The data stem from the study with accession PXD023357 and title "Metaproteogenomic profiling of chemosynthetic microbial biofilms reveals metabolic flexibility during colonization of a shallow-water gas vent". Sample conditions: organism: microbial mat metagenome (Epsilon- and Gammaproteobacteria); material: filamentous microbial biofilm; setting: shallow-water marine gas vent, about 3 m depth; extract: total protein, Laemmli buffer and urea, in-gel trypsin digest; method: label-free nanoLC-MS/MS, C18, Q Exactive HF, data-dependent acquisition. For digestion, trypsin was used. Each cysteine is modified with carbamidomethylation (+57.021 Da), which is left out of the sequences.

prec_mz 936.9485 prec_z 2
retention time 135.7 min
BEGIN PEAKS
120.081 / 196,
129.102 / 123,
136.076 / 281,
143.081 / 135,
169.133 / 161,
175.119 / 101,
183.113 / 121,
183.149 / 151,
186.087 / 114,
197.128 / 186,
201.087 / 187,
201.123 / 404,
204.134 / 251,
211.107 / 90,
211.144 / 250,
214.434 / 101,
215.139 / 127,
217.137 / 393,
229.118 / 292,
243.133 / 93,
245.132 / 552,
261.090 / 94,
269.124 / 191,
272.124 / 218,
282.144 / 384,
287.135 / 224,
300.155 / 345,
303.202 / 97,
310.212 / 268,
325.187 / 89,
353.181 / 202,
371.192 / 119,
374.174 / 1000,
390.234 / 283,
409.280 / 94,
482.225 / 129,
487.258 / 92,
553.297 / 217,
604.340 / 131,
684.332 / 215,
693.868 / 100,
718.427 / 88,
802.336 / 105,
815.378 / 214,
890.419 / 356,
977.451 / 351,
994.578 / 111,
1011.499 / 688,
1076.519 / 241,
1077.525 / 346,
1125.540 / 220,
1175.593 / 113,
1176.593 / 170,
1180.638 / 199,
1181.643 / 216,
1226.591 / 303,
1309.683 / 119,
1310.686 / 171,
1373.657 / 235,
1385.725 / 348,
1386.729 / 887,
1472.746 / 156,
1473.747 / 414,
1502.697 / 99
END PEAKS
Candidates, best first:
1. EVAAEFSNPIMMYSVGK (confidence 99%)
Chemical formula: C83H129N19O26S2
Theoretical neutral mass: 1871.8798 Da
Intensity explained: 32%
Bond coverage: 11 of 16
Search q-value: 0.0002
Stretches of unproven order: E1-V2, S7-I10, G16-K17
Labelled peaks: 201.123 = a2 | 282.144 = b3-H2O | 300.155 = b3 | 1226.591 = y11 | 229.118 = b2 | 390.234 = y4 | 136.076 = Y immonium | 204.134 = y2 | 1373.657 = y12 | 272.124 = int. AAE | 553.297 = y5 | 684.332 = y6 | 815.378 = y7 | 353.181 = b4-H2O | 120.081 = F immonium | 482.225 = b5-H2O | 129.102 = y1-H2O | 371.192 = b4 | 1502.697 = y13 | 303.202 = y3 | 211.107 = b2-H2O | 325.187 = int. NPI